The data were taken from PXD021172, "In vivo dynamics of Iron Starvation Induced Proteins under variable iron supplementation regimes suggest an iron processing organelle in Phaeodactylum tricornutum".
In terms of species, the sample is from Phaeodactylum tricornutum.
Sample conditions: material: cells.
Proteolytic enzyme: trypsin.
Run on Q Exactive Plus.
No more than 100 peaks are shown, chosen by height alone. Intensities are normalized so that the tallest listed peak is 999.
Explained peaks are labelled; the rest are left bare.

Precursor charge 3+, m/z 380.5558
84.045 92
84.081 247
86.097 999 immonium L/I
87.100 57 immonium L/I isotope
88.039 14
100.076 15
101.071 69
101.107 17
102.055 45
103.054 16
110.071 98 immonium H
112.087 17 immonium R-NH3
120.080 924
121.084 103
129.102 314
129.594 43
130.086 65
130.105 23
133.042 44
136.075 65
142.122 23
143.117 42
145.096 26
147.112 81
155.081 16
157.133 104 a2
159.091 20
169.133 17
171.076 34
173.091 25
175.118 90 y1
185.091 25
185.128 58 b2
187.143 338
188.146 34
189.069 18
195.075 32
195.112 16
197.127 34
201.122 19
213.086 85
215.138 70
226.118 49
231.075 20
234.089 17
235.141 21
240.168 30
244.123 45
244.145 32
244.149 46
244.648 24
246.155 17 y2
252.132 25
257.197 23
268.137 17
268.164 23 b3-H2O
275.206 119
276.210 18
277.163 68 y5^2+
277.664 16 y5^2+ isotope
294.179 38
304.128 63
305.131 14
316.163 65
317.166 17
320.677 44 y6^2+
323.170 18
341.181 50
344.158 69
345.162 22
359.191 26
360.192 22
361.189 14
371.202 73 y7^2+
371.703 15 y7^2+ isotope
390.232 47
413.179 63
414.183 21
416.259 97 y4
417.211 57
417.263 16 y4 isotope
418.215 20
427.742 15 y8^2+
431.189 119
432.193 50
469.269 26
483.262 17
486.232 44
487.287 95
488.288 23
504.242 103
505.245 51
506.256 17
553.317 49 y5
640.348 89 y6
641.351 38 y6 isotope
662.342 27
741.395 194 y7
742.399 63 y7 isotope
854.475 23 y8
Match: IATITSHGLAR
Estimated confidence: secure
Formula: C49H86N16O15 | Matched intensity: 32% | Bond coverage: 8 of 10 | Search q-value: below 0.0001 | Organism: Phaeodactylum tricornutum